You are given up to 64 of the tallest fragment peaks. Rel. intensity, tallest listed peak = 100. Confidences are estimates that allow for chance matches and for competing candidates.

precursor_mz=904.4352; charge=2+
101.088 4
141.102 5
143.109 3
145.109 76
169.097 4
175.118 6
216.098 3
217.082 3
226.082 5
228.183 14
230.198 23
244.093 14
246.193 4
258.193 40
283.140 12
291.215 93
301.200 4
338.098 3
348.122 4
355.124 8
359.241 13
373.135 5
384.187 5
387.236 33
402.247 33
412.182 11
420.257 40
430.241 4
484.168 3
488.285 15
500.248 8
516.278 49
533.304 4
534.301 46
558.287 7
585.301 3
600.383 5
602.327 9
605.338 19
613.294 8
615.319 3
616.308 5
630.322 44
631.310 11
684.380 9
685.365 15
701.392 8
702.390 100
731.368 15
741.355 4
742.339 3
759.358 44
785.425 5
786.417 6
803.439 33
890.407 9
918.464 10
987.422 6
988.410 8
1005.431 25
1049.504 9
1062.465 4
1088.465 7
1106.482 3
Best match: [iTRAQ4plex]-LEENEMDTPANEK[iTRAQ4plex]
Posterior probability: 0.99
Modifications: an iTRAQ 4-plex tag on the N-terminus and an iTRAQ 4-plex tag on K13
Formula: C69[13C]6H122N18[15N]2O29S
Theoretical neutral mass: 1806.8549 Da
Share of listed intensity explained: 90%
Bond coverage: 12 of 12
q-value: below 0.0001
Protein match: Equatorin (Eqtn, Q9D9V2)
Precursor neutral mass: 1806.856 Da
Residues the ladder does not order: none
Interpreted peaks:
291.215  y1 +K[iTRAQ4plex]
420.257  y2 +E
534.301  y3 +N
605.338  y4 +A
702.390  y5 +P
803.439  y6 +T
918.464  y7 +D
1049.504  y8 +M
258.193  b1 +[iTRAQ4plex]-L
387.236  b2 +E
516.278  b3 +E
630.322  b4 +N
759.358  b5 +E
890.407  b6 +M
1005.431  b7 +D
1106.482  b8 +T
402.247  y2-H2O
684.380  y5-H2O
685.365  y5-NH3
785.425  y6-H2O
786.417  y6-NH3
613.294  b4-NH3
741.355  b5-H2O
742.339  b5-NH3
987.422  b7-H2O
988.410  b7-NH3
1088.465  b8-H2O
230.198  a1
359.241  a2
488.285  a3
602.327  a4
731.368  a5
141.102  int. PA-CO
169.097  int. PA
216.098  int. EN-CO
217.082  int. DT
226.082  int. EN-H2O
244.093  int. EN
283.140  int. PAN
348.122  int. MDT
355.124  int. EEN-H2O
373.135  int. EEN
384.187  int. TPAN
412.182  int. PANE
145.109  cleaved tag

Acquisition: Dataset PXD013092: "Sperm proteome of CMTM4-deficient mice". Organism: Mus musculus. Conditions of this sample: material: sperm; itraq mix: Cmtm4 knockout and wild type. Enzyme: trypsin. Spectrometer: Q Exactive.